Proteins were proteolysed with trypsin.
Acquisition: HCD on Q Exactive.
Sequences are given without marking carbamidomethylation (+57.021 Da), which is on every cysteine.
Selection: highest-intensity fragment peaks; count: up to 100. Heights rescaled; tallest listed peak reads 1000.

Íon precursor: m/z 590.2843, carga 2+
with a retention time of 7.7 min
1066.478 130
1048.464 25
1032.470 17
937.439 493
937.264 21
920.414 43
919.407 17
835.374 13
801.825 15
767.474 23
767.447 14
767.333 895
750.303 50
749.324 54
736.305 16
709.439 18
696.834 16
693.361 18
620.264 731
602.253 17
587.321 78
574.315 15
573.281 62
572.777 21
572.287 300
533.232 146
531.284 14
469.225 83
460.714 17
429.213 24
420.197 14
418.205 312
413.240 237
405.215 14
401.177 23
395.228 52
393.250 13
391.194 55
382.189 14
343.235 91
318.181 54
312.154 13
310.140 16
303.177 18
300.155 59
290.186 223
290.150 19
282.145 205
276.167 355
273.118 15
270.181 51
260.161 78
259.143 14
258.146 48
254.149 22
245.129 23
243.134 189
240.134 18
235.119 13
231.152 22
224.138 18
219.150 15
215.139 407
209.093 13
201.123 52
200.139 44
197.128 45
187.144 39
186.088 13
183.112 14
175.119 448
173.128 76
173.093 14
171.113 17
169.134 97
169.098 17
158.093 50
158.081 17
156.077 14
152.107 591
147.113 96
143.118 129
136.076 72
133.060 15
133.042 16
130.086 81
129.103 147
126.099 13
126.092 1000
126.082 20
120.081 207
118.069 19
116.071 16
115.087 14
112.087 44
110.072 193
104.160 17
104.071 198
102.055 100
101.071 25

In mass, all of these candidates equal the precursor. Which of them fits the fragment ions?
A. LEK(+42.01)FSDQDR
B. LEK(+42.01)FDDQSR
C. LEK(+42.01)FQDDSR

A; LEK(+42.01)FSDQDR.

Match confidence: 0.90
Fragment assignments:
m/z 175.119: y1
m/z 418.205: y3
m/z 533.232: y4
m/z 620.264: y5
m/z 767.333: y6
m/z 937.439: y7
m/z 469.225: y7^2
m/z 1066.478: y8
m/z 243.134: b2
m/z 413.240: b3
m/z 158.093: y1-NH3
m/z 273.118: y2-NH3
m/z 401.177: y3-NH3
m/z 602.253: y5-H2O
m/z 749.324: y6-H2O
m/z 750.303: y6-NH3
m/z 920.414: y7-NH3
m/z 460.714: y7-NH3^2
m/z 1048.464: y8-H2O
m/z 395.228: b3-H2O
m/z 215.139: a2
m/z 282.145: int(EK(+42.01)-H2O)
m/z 290.186: int(K(+42.01)F-CO)
m/z 300.155: int(EK(+42.01))
m/z 318.181: int(K(+42.01)F)
m/z 405.215: int(K(+42.01)FS)
m/z 101.071: imm(Q)
m/z 102.055: imm(E)
m/z 112.087: imm(R-NH3)
m/z 120.081: imm(F)
m/z 126.092: imm(K(ac)-NH3)
m/z 143.118: imm(K(ac))